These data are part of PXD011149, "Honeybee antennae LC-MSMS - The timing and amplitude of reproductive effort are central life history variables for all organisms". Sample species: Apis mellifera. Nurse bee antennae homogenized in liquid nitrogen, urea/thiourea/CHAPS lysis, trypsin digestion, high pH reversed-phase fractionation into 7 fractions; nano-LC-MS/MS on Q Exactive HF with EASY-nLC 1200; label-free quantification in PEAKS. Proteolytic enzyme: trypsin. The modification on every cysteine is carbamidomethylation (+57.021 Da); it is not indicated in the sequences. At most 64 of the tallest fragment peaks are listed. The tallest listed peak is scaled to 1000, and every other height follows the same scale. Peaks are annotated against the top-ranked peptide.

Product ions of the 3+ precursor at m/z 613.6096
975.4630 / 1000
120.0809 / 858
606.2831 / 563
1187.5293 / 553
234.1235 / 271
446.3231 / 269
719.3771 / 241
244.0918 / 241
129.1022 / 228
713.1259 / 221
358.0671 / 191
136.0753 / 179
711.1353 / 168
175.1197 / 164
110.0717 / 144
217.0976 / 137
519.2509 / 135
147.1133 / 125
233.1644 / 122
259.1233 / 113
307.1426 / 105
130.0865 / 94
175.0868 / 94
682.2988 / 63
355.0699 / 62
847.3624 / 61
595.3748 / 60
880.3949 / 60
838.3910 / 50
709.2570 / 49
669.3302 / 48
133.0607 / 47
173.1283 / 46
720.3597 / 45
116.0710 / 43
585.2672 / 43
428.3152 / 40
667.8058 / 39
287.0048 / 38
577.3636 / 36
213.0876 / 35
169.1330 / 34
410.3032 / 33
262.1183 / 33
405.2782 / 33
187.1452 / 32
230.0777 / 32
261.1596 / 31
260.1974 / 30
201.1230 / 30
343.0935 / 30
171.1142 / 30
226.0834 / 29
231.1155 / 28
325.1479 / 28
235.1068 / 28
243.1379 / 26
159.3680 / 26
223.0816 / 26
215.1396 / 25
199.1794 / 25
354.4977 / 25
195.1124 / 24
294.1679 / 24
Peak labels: y1 at 147.11 | y2 at 307.14 | y5 at 682.30 | y6 at 838.39 | y7 at 975.46 | y9 at 1187.53 | y10²⁺ at 667.81 | b2 at 262.12 | y1-H2O at 129.10 | y1-NH3 at 130.09 | y9-H2O²⁺ at 585.27 | a2 at 234.12 | int. PD at 213.09 | int. DQ at 244.09 | int. HR at 294.17 | imm(H) at 110.07 | imm(F) at 120.08
Peptide: NFDQFPDHRPMFCK, 0.99
Modifications: only the fixed ones
Source protein: Cytochrome P450 9e2 (408452, A0A7M7R6F2)
Organism: Apis mellifera
Residues whose order the peaks leave open: N1-F2, D3-Q4, P6-D7, P10-F12